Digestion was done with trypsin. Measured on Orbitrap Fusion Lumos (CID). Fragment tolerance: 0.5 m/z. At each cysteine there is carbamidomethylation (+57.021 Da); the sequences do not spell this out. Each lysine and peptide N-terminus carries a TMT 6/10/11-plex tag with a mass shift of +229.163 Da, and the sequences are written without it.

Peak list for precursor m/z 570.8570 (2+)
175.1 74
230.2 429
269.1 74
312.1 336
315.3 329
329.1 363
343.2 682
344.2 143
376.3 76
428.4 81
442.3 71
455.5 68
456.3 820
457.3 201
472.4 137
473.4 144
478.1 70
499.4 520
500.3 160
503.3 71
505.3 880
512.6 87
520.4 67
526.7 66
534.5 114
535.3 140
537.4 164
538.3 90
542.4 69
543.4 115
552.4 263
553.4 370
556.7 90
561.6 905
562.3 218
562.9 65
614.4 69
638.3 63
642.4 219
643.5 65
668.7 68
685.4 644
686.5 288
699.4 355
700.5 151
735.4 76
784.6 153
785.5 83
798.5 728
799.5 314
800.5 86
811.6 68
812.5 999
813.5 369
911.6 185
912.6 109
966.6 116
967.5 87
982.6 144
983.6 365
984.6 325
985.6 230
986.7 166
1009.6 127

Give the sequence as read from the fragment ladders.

The 2+ precursor ion, m/z 570.8570, has neutral mass 1139.699 Da.

The y series goes from the C-terminus, and its starting value is water plus a proton (19.018):
y1 175.1: +156.1 = R
y3 329.1: +154.0 = a mass that would fit G + P
y4 442.3: +113.2 = L/I
y5 499.4: +57.1 = G
y6 685.4: +186.0 = W
y7 798.5: +113.1 = L/I
Whole peptide (MH+) minus the last y ion: 342.2 = L/I with the terminal +229.16

Reading from the N-terminal end, the b series starts at a proton (1.007):
b1 343.2: +342.2 = L/I with the terminal +229.16
b2 456.3: +113.1 = L/I
b3 642.4: +186.1 = W
b4 699.4: +57.0 = G
b5 812.5: +113.1 = L/I
b7 966.6: +154.1 = a mass that would fit G + P
The last b ion falls 156.1 short of MH+ minus water, which corresponds to R

What the steps support is LLWGL(154.1 Da)R; they leave the rest open. I and L are not distinguished.

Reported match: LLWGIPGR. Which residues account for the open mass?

Gap 154.1 -> PG (154.074)
Calculated mass 1139.702 Da; observed 1139.699 Da.

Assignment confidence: firm
Fragment matches: 812.5 [b5], 561.6 [p-H2O 2+], 456.3 [b2], 798.5 [y7], 343.2 [b1], 685.4 [y6], 499.4 [y5], 813.5 [b5 isotope], 329.1 [y3], 699.4 [b4], 312.1 [y3-NH3], 315.3 [a1], 799.5 [y7 isotope], 686.5 [y6 isotope], 642.4 [b3], 457.3 [b2 isotope], 500.3 [y5 isotope], 700.5 [b4 isotope], 966.6 [b7], 967.5 [b7 isotope], 428.4 [a2], 175.1 [y1], 442.3 [y4], 614.4 [a3], 643.5 [b3 isotope]